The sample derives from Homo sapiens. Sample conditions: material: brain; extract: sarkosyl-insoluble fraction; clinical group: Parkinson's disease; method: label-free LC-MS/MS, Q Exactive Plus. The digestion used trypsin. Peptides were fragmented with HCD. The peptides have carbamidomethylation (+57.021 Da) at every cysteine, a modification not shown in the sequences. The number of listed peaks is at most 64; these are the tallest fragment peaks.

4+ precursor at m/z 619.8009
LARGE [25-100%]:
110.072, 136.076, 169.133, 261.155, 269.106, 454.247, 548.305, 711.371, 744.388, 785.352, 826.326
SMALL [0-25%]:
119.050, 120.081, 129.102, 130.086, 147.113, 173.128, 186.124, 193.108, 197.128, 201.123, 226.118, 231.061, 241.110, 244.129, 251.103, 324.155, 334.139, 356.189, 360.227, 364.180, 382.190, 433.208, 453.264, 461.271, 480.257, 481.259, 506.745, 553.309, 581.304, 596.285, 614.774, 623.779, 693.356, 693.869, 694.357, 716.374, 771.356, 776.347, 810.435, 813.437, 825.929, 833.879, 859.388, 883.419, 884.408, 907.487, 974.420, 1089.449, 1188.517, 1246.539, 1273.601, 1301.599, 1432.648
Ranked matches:
- HMLVDDDYTRPPEPVYSTVNK (0.99)
PTMs: none
Molecular formula: C109H166N28O36S
Calculated monoisotopic mass: 2475.1740 Da
Bond coverage: 15 of 20
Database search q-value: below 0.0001
Source protein: Disks large homolog 2 (DLG2, Q15700)
Taxon: Homo sapiens
Peak identities: Imm-H 110.07, y(1)-H2O 129.10, y(1)-NH3 130.09, Imm-Y 136.08, y(1) 147.11, internal-PV-CO 169.13, internal-TV-CO 173.13, internal-PV 197.13, internal-TV 201.12, internal-DD 231.06, a(2) 241.11, y(2)-NH3 244.13, internal-YS 251.10, y(2) 261.16, b(2) 269.11, internal-PPE 324.16, y(6) 2+ 356.19, y(3) 360.23, b(3)-H2O 364.18, b(3) 382.19, a(4) 453.26, y(8) 2+ 454.25, y(4) 461.27, internal-RPPE 480.26, b(4) 481.26, y(5) 548.31, b(5) 596.29, b(10)-H2O 2+ 614.77, b(10) 2+ 623.78, y(6)-H2O 693.36, y(12) 2+ 693.87, y(6) 711.37, b(13)-H2O 2+ 776.35, b(13) 2+ 785.35, y(7) 810.44, y(14) 2+ 825.93, b(14) 2+ 833.88, b(15) 2+ 883.42, y(8) 907.49